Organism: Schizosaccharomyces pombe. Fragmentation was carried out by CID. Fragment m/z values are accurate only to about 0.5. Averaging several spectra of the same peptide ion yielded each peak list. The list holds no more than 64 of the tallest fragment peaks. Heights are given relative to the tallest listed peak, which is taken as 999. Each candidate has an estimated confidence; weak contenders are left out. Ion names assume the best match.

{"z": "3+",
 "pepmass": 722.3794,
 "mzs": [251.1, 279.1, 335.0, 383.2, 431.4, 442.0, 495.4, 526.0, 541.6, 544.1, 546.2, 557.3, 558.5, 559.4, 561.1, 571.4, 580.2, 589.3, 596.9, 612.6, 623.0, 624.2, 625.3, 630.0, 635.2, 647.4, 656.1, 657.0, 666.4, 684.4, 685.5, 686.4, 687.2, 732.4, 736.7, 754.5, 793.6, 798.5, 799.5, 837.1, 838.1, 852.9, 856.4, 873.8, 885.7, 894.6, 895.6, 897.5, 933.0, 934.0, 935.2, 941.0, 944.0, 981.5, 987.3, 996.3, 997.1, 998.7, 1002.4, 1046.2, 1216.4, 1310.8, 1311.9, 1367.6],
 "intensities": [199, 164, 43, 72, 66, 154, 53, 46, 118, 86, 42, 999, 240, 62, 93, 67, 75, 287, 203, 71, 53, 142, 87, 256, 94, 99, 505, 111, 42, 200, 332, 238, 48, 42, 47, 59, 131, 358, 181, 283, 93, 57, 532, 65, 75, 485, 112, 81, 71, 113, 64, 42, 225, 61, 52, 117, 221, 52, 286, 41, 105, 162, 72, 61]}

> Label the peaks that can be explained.
251.1 -> a2, 279.1 -> b2, 557.3 -> y5, 580.2 -> b5, 596.9 -> y16^3, 630.0 -> y17^3, 635.2 -> b11^2, 656.1 -> y12^2, 684.4 -> b12^2 or y18^3, 685.5 -> y6, 793.6 -> y14^2, 798.5 -> y7, 799.5 -> y7 13C, 837.1 -> y15^2, 894.6 -> y16^2, 897.5 -> y8, 944.0 -> y17^2, 996.3 -> b18^2, 998.7 -> y9, 1310.8 -> y12, 1311.9 -> y12 13C, 1367.6 -> b12

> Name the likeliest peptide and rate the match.
DYVDSFKPTNTVIKPLGDR [99%]

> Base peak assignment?
Identity of m/z 557.3: y5 - the last 5 residues (PLGDR), charge 1+.

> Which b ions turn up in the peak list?
b2, b5, b11, b12 and b18.